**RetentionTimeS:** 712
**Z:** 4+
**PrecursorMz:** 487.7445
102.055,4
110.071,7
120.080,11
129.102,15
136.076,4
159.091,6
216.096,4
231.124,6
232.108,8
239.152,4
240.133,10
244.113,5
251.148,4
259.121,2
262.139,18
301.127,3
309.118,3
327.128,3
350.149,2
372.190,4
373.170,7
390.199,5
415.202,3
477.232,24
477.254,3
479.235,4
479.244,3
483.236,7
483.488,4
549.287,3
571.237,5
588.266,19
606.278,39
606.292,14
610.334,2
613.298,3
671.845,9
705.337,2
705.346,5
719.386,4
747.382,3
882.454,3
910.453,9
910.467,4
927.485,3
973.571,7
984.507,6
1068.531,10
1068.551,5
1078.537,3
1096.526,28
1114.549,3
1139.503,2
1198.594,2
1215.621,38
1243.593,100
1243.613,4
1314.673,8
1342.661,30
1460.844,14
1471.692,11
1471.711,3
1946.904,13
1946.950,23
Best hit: SGSKHLHYWFVESQKD
Confidence: 99%
Chemical formula: C89H126N24O26 | Monoisotopic mass: 1946.9275 Da | Precursor mass error: +11.0 ppm | Explained intensity: 64% | Bonds covered: 9 of 15 | Source protein: Lysosomal protective protein (CTSA, P10619) | Precursor neutral mass: 1946.949 Da | Order not shown by the fragments: S1-L6, K15-D16
Fragment assignments: 1243.593 b10; 606.278 y5; 1342.661 b11; 1096.526 b9; 477.232 y4; 588.266 y5-H2O; 262.139 y2; 120.080 imm. F; 1068.531 a9; 671.845 b11++; 910.453 b8; 1314.673 a11; 483.236 prec-H2O++++; 373.170 y3-NH3; 110.071 imm. H; 159.091 imm. W; 390.199 y3; 251.148 internal-HL; 136.076 imm. Y; 216.096 internal-SQ; 483.488 prec-NH3++++; 102.055 imm. E; 719.386 a7; 479.235 b5-H2O; 372.190 y3-H2O; 1471.711 b12; 613.298 b10-H2O++; 301.127 internal-HY; 747.382 b7; 882.454 a8; 1078.537 b9-H2O; 415.202 b10+++; 705.337 y6; 350.149 internal-YW; 610.334 b6

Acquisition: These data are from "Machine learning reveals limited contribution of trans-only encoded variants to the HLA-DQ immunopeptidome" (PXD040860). Sample origin: Homo sapiens. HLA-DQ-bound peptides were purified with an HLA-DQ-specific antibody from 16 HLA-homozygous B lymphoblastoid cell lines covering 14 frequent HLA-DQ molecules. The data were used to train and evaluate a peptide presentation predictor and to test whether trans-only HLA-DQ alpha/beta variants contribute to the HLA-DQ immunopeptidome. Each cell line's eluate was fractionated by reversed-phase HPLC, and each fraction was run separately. Peptides analyzed as is, no protease digest. These spectra were measured on TripleTOF 5600.